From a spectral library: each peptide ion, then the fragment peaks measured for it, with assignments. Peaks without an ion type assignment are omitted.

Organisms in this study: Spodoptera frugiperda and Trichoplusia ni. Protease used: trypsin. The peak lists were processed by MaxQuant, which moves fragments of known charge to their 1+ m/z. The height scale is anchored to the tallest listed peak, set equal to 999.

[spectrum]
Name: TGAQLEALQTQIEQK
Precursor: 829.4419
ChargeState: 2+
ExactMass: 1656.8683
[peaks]
129.066=56 int GA
159.076=334 b_2
200.103=130 int AQ
230.114=405 b_3
257.124=104 int GAQ
258.144=67 y_2-NH3
275.172=121 y_2
340.162=68 b_4-H2O
341.147=75 b_4-NH3
358.172=461 b_4
386.203=348 y_3-H2O
404.212=96 y_3
471.252=180 b_5
517.299=223 y_4
582.280=72 b_6-H2O
671.339=76 b_7
746.405=332 y_6
766.410=68 b_8-H2O
857.441=226 y_7-NH3
874.461=267 y_7
987.547=324 y_8
1058.595=591 y_9
1187.631=999 y_10
1300.695=514 y_11
Posterior probability: 0.99

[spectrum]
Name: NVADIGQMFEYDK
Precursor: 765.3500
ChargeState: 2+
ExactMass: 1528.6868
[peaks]
129.102=24 y_1-H2O
147.113=39 y_1
186.087=53 int GQ
186.124=999 a_2
197.092=22 b_2-NH3
201.124=18 int DI-CO
214.119=465 b_2
229.118=19 int DI
262.140=87 y_2
268.129=31 b_3-NH3
277.118=38 int FE
285.156=106 b_3
299.172=24 int IGQ
300.155=23 int ADI
317.128=43 int GQM
383.157=43 b_4-NH3
400.183=200 b_4
408.158=52 int MFE
414.197=36 int DIGQ
425.203=191 y_3
440.183=18 int FEY
464.193=25 int GQMF
536.234=62 y_4-H2O
554.247=140 y_4
701.317=238 y_5
832.356=220 y_6
942.401=20 y_7-H2O
943.391=64 y_7-NH3
960.415=86 y_7
1000.405=31 y_8-NH3
1017.436=723 y_8
1113.498=21 y_9-NH3
1130.521=300 y_9
1228.524=23 y_10-NH3
1245.548=332 y_10
1298.562=65 y_11-H2O
1316.585=762 y_11
Posterior probability: 0.99

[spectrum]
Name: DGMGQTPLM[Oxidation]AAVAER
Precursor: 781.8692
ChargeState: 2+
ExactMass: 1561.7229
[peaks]
175.120=59 y_1
304.098=85 b_3
375.201=152 y_3
528.776=62 y_10-H2O++
616.348=72 y_6
763.384=339 y_7
909.519=999 y_9-CH4SO
973.514=859 y_9
1010.565=272 y_10-CH4SO
1074.565=180 y_10
Posterior probability: 0.99

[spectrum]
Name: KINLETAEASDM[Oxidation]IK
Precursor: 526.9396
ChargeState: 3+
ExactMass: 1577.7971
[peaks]
129.102=599 y_1-H2O
130.086=146 y_1-NH3
145.097=118 int TA-CO
147.113=282 y_1
173.093=235 int TA
201.088=130 int AE
407.235=191 y_3
469.316=198 b_4
609.289=999 y_5
616.329=265 y_6-CH4SO
680.332=854 y_6
681.394=183 b_6-H2O
699.407=223 b_6
770.441=307 b_7
809.372=832 y_7
899.477=267 b_8
Posterior probability: 0.99

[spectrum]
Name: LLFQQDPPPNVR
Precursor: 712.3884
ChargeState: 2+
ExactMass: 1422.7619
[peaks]
120.081=83 Imm-F
175.119=10 y_1
199.180=64 a_2
227.176=80 b_2
276.134=90 int FQ
372.154=11 int QQD
374.245=11 b_3
485.284=18 y_4
519.221=17 int FQQD
582.333=75 y_5
679.390=999 y_6
922.479=24 y_8
Posterior probability: 0.99

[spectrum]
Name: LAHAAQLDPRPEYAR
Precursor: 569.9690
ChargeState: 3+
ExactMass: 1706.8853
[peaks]
175.120=17 y_1
209.104=21 int AH
254.163=18 int PR
322.188=60 b_3
393.226=28 b_4
464.261=21 b_5
592.321=20 b_6
635.316=33 y_5
714.359=13 int PRPEYA
820.432=90 b_8
871.444=19 y_7-NH3
888.469=999 y_7
1315.676=33 y_11
1386.721=79 y_12
1523.776=23 y_13
Posterior probability: 0.99